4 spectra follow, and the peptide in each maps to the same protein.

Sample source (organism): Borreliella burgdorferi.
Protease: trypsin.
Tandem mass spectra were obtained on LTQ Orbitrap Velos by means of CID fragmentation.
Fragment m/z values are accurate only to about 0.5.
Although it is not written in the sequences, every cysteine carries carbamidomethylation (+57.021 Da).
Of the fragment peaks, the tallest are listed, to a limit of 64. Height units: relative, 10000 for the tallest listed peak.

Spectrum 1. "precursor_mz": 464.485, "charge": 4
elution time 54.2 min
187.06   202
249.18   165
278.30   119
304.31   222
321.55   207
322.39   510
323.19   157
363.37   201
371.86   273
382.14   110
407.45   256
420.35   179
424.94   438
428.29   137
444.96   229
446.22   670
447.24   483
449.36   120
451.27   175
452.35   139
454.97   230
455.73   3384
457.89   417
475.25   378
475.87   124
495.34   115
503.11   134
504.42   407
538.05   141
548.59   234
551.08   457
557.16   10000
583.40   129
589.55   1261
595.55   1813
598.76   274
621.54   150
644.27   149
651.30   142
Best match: ADGTRLEYTGIKSDGSGK (0.99)
Fragment ions: 557.16 is y11(2+) or y16(3+), 595.55 is y17(3+), 589.55 is b11(2+), 424.94 is y9(2+), 475.25 is y10(2+), 187.06 is b2

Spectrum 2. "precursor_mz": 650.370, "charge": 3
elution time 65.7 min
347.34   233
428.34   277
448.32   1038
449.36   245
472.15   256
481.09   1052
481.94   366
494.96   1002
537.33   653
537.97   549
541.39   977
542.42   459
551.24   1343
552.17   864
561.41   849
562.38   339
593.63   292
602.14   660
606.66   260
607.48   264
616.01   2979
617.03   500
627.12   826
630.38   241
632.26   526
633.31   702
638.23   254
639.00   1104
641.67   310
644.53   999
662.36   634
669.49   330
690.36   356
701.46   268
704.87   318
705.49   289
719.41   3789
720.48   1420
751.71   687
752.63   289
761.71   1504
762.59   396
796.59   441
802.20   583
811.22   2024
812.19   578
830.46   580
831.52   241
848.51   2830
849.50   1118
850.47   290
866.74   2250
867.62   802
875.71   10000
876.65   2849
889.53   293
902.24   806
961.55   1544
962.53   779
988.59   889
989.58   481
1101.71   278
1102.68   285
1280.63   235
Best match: AKEVLKGYVLEGTLTAEK (0.99)
Fragment ions: 875.71 is y16(2+), 719.41 is y7, 616.01 is b11(2+), 848.51 is y8, 866.74 is y16-H2O(2+), 811.22 is y15(2+), 961.55 is y9, 761.71 is y14(2+), 720.48 is y7 M+1, 551.24 is b10(2+), 849.50 is y8 M+1, 481.09 is y9(2+), 448.32 is y4, 494.96 is b9(2+), 541.39 is b5, 988.59 is b9, 561.41 is y5, 627.12 is y17(3+), 902.24 is b17(2+), 962.53 is y9 M+1, 751.71 is b14(2+), 662.36 is y6, 830.46 is y8-H2O, 989.58 is b9 M+1, 562.38 is y5 M+1, 669.49 is b6, 704.87 is y13(2+), 889.53 is b8, 1101.71 is b10, 428.34 is b4, 701.46 is y7-H2O, 449.36 is y4 M+1, 1280.63 is y12, 347.34 is y3

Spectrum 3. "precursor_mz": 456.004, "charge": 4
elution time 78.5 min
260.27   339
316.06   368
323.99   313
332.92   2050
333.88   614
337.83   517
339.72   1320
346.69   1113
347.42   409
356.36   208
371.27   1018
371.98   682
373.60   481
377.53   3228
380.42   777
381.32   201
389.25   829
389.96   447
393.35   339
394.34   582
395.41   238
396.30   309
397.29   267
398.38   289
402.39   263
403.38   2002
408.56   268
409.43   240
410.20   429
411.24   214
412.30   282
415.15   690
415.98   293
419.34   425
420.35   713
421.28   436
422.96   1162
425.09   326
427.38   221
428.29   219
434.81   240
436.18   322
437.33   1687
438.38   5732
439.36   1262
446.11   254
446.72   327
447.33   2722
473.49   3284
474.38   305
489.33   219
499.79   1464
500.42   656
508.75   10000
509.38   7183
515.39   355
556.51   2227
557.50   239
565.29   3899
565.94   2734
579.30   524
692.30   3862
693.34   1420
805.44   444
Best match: DGKYDLIATVDKLELK (0.99)
Fragment ions: 508.75 is y9(2+), 565.29 is y10(2+), 692.30 is b6, 473.49 is y8(2+), 377.53 is y10(3+), 447.33 is b4-NH3 or y12-H2O(3+), 556.51 is y10-H2O(2+), 403.38 is b7(2+), 499.79 is y9-H2O(2+), 693.34 is b6 M+1, 339.72 is y9(3+), 422.96 is y7(2+), 346.69 is b6(2+), 371.27 is y3-H2O, 389.25 is y3, 579.30 is b5, 805.44 is b7, 260.27 is y2

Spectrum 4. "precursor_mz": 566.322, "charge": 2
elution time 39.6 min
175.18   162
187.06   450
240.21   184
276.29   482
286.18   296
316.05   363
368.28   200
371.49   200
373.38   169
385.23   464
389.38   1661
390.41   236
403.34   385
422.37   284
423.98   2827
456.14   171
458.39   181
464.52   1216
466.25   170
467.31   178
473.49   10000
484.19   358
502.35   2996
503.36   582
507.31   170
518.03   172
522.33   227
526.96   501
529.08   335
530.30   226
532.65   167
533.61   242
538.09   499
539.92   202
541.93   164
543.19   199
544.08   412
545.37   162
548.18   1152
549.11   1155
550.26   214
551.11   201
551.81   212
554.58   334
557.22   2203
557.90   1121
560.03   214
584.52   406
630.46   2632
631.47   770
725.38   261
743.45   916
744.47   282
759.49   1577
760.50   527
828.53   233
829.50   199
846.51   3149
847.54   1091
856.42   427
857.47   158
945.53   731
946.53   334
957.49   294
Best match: GEVSEKIITR (0.85); or GEVSEKILTR (0.15)
These differ only by I and L, which have the same mass.
Fragment ions for the first candidate: 473.49 is y8(2+), 846.51 is y7, 502.35 is y4, 423.98 is y7(2+), 630.46 is y5, 557.22 is p-H2O(2+), 389.38 is y3, 759.49 is y6, 464.52 is y8-H2O(2+), 847.54 is y7 M+1, 743.45 is b7, 631.47 is y5 M+1, 945.53 is y8, 503.36 is y4 M+1, 760.50 is y6 M+1, 276.29 is y2, 187.06 is b2, 856.42 is b8, 484.19 is b5-H2O, 946.53 is y8 M+1, 286.18 is b3, 957.49 is b9, 744.47 is b7 M+1, 725.38 is b7-H2O, 390.41 is y3 M+1, 175.18 is y1, 857.47 is b8 M+1

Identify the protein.
Outer surface protein A (ospA, P0CL66).

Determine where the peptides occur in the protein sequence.
DGKYDLIATVDKLELK (49-64), GEVSEKIITR (130-139), ADGTRLEYTGIKSDGSGK (140-157), AKEVLKGYVLEGTLTAEK (158-175).

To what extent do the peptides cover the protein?
Sequence coverage is 23% (62 of 273 residues).